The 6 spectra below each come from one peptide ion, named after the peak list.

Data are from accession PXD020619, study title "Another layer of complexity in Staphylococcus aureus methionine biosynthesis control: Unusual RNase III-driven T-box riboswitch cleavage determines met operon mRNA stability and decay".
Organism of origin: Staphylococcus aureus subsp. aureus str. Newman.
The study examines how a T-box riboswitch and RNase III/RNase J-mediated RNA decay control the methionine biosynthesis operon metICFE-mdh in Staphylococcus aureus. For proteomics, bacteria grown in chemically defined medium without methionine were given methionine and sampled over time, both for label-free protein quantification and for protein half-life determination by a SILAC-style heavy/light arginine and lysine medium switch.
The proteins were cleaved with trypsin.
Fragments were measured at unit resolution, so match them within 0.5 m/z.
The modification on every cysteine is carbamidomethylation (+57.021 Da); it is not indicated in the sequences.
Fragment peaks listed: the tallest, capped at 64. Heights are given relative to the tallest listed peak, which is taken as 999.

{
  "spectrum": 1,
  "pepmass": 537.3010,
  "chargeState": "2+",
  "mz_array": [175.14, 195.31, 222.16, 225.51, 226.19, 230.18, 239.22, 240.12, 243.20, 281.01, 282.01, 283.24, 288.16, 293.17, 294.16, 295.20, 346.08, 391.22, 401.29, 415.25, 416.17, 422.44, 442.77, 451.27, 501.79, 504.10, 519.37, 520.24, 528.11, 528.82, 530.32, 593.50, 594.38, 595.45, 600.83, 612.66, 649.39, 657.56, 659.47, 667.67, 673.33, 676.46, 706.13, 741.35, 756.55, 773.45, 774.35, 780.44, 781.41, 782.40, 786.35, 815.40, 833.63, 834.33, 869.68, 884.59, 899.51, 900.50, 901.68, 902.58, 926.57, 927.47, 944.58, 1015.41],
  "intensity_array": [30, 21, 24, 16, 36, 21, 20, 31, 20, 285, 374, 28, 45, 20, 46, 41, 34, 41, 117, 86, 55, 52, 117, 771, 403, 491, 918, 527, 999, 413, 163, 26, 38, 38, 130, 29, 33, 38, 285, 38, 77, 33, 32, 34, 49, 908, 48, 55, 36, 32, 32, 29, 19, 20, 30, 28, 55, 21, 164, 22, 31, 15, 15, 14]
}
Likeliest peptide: ATKNEEILR
Reliability: very high, 99%
Elemental formula: C45H80N14O16; Theoretical neutral mass: 1072.5877 Da; Precursor error: -0.2 ppm
Fragment matches: 528.11 prec-H2O²⁺; 773.45 y(6); 451.27 y(7)²⁺; 501.79 y(8)²⁺; 659.47 y(5); 901.68 y(7); 530.32 y(4); 401.29 y(3); 415.25 b(4); 673.33 b(6); 899.51 b(8); 774.35 y(6) isotope; 288.16 y(2); 786.35 b(7); 175.14 y(1); 884.59 y(7)-NH3; 902.58 y(7) isotope; 900.50 b(8) isotope

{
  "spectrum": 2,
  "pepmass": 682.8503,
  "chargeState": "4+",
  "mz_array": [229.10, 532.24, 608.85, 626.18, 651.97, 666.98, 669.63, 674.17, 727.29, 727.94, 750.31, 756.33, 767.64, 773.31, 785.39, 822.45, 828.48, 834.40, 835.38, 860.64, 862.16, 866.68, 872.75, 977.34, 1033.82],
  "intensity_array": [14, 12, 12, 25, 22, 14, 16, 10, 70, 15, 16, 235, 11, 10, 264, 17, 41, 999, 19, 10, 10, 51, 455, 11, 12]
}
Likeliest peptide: IDFSSILETFKDSLSQEQEVTRR
Reliability: high, 90%
Elemental formula: C118H190N32O42; Theoretical neutral mass: 2727.3715 Da; Precursor error: +0.2 ppm
Fragment matches: 834.40 y(21)³⁺; 872.75 y(22)³⁺; 785.39 y(20)³⁺; 756.33 y(19)³⁺; 727.29 y(18)³⁺; 651.97 y(16)³⁺

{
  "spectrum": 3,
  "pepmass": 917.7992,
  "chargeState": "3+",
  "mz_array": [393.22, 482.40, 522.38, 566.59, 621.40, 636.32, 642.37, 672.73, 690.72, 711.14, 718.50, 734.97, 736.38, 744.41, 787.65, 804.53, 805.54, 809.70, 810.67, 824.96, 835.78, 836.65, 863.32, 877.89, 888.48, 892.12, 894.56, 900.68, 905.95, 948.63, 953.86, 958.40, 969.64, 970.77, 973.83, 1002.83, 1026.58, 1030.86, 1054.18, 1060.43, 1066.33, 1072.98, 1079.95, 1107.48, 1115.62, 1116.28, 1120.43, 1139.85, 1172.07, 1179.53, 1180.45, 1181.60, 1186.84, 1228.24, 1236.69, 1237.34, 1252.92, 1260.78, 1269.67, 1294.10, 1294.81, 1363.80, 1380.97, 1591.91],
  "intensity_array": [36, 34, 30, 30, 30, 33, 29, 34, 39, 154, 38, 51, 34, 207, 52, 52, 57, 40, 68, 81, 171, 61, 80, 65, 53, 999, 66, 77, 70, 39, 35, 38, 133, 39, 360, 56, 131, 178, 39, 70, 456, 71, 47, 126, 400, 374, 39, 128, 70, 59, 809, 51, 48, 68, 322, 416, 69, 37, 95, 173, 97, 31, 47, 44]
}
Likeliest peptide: TIIDKLEDEREQQAIYNAVELNF
Reliability: high, 90%
Elemental formula: C121H191N31O42; Theoretical neutral mass: 2750.3763 Da; Precursor error: -0.2 ppm
Fragment matches: 892.12 b(15)²⁺; 1180.45 b(20)²⁺; 1066.33 b(18)²⁺; 1115.62 b(19)²⁺; 973.83 b(16)²⁺; 1236.69 b(21)²⁺; 744.41 b(19)³⁺; 1030.86 b(17)²⁺; 1294.10 b(22)²⁺; 835.78 b(14)²⁺; 711.14 b(18)³⁺; 969.64 y(8); 824.96 b(21)³⁺; 970.77 y(8) isotope; 393.22 y(3); 522.38 y(4); 621.40 y(5)

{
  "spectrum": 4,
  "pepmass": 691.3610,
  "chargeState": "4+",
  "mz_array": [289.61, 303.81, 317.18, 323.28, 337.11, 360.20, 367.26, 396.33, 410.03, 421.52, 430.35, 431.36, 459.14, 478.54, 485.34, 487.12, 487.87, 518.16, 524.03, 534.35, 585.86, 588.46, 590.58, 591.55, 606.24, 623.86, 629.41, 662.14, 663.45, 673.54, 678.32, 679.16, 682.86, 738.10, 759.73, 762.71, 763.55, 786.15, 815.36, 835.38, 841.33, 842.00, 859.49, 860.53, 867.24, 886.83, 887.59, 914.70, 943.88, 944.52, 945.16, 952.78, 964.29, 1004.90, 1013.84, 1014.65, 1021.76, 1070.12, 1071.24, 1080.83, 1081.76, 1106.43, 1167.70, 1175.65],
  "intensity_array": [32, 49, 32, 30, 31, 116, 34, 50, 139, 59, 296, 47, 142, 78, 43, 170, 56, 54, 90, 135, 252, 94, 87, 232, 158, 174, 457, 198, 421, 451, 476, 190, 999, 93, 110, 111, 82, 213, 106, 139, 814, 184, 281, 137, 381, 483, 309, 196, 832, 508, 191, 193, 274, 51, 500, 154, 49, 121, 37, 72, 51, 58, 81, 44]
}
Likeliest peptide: QLGSTHIVVGRPITQSDNPVESYHK
Reliability: very high, 99%
Elemental formula: C120H192N36O39; Theoretical neutral mass: 2761.4147 Da; Precursor error: +0.1 ppm
Fragment matches: 841.33 y(23)³⁺; 1013.84 y(18)²⁺; 663.45 y(5); 430.35 y(7)²⁺ or y(3)-NH3; 859.49 y(7); 964.29 y(17)²⁺; 914.70 y(16)²⁺; 952.78 b(18)²⁺; 487.12 b(5) or y(8)²⁺; 860.53 y(7) isotope; 534.35 y(4); 1070.12 y(19)²⁺; 759.73 y(13)²⁺ or y(20)³⁺; 588.46 y(10)²⁺; 1175.65 y(10)

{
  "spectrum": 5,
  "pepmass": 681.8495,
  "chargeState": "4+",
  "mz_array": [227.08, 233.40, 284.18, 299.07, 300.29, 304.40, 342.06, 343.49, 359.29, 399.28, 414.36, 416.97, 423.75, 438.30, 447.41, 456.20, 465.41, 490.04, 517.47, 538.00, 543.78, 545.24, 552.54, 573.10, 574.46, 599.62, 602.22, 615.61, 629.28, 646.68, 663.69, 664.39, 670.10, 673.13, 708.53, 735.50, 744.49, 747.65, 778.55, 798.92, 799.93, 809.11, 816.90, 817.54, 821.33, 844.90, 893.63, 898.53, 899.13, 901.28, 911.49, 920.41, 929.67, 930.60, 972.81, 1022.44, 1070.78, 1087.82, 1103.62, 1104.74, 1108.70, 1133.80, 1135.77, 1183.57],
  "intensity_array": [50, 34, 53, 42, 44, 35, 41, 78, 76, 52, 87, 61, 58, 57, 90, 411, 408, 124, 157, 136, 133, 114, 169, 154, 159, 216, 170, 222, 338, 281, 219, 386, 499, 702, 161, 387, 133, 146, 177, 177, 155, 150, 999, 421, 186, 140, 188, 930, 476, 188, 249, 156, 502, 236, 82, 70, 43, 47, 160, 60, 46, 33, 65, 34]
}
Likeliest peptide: VKEAISAHLDELYYYPETGSPTLK
Reliability: high, 90%
Elemental formula: C125H190N28O40; Theoretical neutral mass: 2723.3694 Da; Precursor error: -0.2 ppm
Fragment matches: 816.90 b(14)²⁺; 898.53 b(15)²⁺; 929.67 y(9); 465.41 y(9)²⁺; 735.50 b(13)²⁺; 911.49 y(9)-H2O; 930.60 y(9) isotope; 599.62 b(15)³⁺; 602.22 y(6); 708.53 b(18)³⁺; 545.24 y(5); 416.97 y(8)²⁺

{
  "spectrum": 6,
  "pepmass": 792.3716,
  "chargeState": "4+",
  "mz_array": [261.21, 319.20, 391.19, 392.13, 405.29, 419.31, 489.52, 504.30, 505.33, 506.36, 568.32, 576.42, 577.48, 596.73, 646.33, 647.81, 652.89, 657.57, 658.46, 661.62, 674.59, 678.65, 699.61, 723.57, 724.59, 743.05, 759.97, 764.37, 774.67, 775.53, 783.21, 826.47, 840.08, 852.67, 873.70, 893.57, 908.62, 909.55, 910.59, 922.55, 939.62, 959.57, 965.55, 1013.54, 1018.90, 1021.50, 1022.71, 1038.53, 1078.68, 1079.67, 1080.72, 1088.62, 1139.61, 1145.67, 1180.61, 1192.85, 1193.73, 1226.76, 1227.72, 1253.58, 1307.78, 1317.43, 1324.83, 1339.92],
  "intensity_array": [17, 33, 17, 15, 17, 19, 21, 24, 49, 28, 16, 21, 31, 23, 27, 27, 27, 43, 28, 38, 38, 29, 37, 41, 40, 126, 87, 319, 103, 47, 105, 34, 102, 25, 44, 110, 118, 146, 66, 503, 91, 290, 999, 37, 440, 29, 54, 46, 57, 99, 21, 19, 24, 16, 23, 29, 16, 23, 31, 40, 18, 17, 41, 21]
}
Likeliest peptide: ICESCGTTYHLVFNPPKVEGICDIDGGK
Reliability: high, 90%
Elemental formula: C136H212N36O45S3; Theoretical neutral mass: 3165.4569 Da; Precursor error: +0.1 ppm
Fragment matches: 965.55 y(26)³⁺; 922.55 y(25)³⁺ or y(17)²⁺; 1018.90 y(27)³⁺; 764.37 y(7); 959.57 y(26)-NH3³⁺ or y(26)-H2O³⁺; 909.55 b(8); 743.05 y(14)²⁺; 893.57 b(23)³⁺ or y(24)³⁺; 840.08 y(23)³⁺; 910.59 b(8) isotope; 873.70 y(16)²⁺; 261.21 y(3)